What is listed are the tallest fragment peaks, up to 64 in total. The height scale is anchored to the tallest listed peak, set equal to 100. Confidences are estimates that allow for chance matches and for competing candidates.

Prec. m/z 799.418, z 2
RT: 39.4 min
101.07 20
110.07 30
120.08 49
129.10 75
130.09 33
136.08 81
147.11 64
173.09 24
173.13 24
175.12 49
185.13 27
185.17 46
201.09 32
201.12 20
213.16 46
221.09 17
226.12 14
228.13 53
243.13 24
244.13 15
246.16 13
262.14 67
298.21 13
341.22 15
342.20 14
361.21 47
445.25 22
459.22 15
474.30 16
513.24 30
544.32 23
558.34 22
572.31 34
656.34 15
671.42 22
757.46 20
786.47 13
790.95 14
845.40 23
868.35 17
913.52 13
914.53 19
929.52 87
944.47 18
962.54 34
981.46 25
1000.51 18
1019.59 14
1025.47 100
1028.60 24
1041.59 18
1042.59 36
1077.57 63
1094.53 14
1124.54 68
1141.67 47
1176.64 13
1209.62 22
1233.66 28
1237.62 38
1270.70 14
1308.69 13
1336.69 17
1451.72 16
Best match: TRAETFGFDVIVDK
Certainty: 90%
Share of listed intensity explained: 34%; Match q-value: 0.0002; Order not fixed by the main ion series: T1-D9
Fragment matches:
ion	m/z
imm. F	120.08
y1-H2O	129.10
y1-NH3	130.09
y1	147.11
y2-H2O	244.13
y2	262.14
y3	361.21
y4	474.30
b9++	513.24
b9	1025.47
b10	1124.54
a11	1209.62
b11	1237.62
a12	1308.69
b12	1336.69
b13	1451.72

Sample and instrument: Peptides were produced with trypsin as the protease. Run on Q Exactive.